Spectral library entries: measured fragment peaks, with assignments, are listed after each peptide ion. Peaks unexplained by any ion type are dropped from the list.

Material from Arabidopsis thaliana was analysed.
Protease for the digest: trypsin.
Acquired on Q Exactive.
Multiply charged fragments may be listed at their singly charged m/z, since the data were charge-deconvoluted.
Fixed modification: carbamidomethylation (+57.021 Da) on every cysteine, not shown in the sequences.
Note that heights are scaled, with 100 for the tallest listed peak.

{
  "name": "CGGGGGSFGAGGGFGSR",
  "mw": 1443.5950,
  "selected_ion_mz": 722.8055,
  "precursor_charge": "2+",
  "peak_list": [[133.043, 14, "a_1"], [175.119, 19, "y_1"], [218.059, 19, "b_2"], [275.080, 24, "b_3"], [302.142, 11, "y_3-NH3"], [319.172, 6, "y_3"], [332.104, 10, "b_4"], [389.122, 8, "b_5"], [466.243, 6, "y_4"], [523.264, 7, "y_5"], [580.283, 6, "y_6"], [637.304, 53, "y_7"], [708.339, 26, "y_8"], [765.363, 100, "y_9"], [912.439, 54, "y_10"], [999.458, 25, "y_11"], [1056.483, 20, "y_12"], [1113.507, 30, "y_13"], [1170.524, 24, "y_14"], [1227.535, 41, "y_15"]]
}
Confidence in the match: 99%